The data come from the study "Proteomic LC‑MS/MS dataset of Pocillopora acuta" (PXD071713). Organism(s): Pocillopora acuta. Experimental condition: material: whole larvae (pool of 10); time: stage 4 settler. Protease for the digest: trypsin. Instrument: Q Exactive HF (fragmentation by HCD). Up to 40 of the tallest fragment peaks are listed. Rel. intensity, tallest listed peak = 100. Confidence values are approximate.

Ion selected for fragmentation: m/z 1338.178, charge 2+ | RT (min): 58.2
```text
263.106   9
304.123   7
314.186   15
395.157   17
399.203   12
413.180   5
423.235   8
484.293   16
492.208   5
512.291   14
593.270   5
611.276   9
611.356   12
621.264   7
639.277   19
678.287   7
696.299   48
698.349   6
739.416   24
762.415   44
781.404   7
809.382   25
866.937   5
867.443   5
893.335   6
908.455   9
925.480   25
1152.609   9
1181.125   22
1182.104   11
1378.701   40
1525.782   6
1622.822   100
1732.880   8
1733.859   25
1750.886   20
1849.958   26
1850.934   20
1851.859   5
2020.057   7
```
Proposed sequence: QGEPPFGIVQPFPENIYPLEFTR
Match confidence: 99%
Modified residues: none | Formula: C127H183N29O35 | Theoretical neutral mass: 2674.3431 Da | Explained intensity: 77% | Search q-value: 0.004 | Observed mass: 2674.341 Da | Order not shown by the fragments: Q1-E3, P4-F6, G7-I8, P13-E14, N15-I16, P18-E20, F21-R23
Fragment ions:
423.235 → y_3
762.415 → y_6
1152.609 → y_9
1378.701 → y_11
1525.782 → y_12
1622.822 → y_13
1849.958 → y_15
2020.057 → y_17
1181.125 → y_20²⁺
925.480 → b_9
1750.886 → b_16
866.937 → y_14-H2O²⁺
395.157 → b_4-NH3
492.208 → b_5-NH3
639.277 → b_6-NH3
696.299 → b_7-NH3
809.382 → b_8-NH3
908.455 → b_9-NH3
1732.880 → b_16-H2O
1733.859 → b_16-NH3
399.203 → PPFG internal
512.291 → PPFGI internal
611.356 → PPFGIV internal
698.349 → PFPENI internal
867.443 → y_14-H2O²⁺+i